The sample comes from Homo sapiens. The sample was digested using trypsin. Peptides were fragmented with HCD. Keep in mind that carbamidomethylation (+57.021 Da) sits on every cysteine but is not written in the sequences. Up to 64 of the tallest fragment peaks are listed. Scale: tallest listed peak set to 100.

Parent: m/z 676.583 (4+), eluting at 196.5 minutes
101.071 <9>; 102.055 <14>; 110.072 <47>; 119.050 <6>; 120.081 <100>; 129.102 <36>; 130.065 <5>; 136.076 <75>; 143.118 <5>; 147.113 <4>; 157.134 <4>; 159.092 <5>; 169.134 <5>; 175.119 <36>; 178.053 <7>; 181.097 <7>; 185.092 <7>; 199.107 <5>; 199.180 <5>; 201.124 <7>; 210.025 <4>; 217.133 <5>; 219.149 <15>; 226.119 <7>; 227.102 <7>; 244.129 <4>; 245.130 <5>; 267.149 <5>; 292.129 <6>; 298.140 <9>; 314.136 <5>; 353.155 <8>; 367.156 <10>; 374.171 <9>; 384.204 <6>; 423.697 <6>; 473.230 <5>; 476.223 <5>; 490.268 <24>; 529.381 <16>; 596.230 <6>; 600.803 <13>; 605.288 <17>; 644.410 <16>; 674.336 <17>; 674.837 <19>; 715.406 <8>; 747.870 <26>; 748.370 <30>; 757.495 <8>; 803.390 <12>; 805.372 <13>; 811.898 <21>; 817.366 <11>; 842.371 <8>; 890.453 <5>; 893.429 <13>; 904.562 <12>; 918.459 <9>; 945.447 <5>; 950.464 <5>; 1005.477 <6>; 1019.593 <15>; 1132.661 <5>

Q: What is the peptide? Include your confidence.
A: DKTSPFELYQFFVRQPDDSVER
Match confidence: almost certain
Lower-ranked matches: nothing close

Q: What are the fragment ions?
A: 175.119: y1, 605.288: y5, 817.366: y7, 600.803: y10^2, 674.336: y11^2, 747.870: y12^2, 811.898: y13^2, 893.429: y14^2, 244.129: b2, 805.372: b7, 918.459: b8, 473.230: y4-17, 803.390: y13-17^2, 226.119: b2-18, 227.102: b2-17, 185.092: internal-SP, 217.133: internal-PF-28, 245.130: internal-PF, 292.129: internal-YQ, 374.171: internal-PFE, 101.071: imm(Q), 102.055: imm(E), 120.081: imm(F), 136.076: imm(Y), 674.837: y11^2 13C, 748.370: y12^2 13C

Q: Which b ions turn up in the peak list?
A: b2, b7 and b8.

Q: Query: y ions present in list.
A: y1, y5, y7, y10, y11, y12, y13 and y14.

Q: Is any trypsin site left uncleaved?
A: 2; cleavage was missed after K2 and R14.

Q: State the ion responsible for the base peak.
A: The ion imm(F) gives the peak at m/z 120.081; it corresponds to the immonium ion of phenylalanine.